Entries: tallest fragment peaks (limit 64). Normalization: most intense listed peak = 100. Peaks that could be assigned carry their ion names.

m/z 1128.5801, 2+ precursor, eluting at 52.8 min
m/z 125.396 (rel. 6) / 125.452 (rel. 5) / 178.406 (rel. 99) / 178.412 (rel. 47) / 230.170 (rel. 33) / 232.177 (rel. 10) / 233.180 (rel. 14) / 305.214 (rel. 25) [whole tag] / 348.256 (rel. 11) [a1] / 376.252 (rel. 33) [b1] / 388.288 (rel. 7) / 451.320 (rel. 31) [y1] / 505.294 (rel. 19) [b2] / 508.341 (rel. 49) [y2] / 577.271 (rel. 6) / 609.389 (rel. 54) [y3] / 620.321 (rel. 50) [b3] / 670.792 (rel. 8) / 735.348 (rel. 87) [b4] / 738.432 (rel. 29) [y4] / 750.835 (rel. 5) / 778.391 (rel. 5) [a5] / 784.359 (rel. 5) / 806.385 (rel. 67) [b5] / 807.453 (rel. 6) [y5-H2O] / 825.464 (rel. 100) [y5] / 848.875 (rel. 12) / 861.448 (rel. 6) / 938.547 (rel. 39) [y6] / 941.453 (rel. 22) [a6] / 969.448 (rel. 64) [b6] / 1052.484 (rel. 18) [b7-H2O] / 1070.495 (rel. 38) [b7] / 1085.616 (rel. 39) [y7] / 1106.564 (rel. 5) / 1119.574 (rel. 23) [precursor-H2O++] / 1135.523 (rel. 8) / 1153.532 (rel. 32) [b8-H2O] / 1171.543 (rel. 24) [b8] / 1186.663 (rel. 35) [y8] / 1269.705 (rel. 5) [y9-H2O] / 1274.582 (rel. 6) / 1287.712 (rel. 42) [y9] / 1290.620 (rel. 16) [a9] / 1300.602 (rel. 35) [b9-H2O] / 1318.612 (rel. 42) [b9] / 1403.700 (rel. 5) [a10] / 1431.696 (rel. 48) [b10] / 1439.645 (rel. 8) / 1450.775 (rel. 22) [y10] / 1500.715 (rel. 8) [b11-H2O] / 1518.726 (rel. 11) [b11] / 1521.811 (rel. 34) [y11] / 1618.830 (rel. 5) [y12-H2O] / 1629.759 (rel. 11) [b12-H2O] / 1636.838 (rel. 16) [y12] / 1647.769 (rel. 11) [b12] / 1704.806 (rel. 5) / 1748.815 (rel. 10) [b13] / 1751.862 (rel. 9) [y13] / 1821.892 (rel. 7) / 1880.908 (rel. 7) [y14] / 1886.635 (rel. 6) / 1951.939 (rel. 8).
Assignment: [TMTpro]-AEDDAYTTFISETGK[TMTpro] (very strong)
PTMs: a TMTpro tag on the N-terminus and a TMTpro tag on K15
Elemental formula: C87[13C]14H156N18[15N]4O35
Monoisotopic mass: 2255.1455 Da
Precursor error: +0.1 ppm
Bond coverage: 14 of 14
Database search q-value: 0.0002
Source protein: Nucleus accumbens-associated protein 1 (NACC1, Q96RE7)
Protein positions: 484-498
Species: Homo sapiens
Observed mass: 2255.146 Da

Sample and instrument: Species of origin: Homo sapiens. Recorded for this sample: strain: HCT116; material: cell lysate; extract: soluble fraction after 48-58 °C heat gradient; multiplexed treatments: water control, O-acetyl-ADP-ribose, ADP-ribose, nicotinamide, NAD, AMP (1 mM each). Proteolysis: trypsin. Instrument: Orbitrap Fusion Lumos; fragmentation: HCD.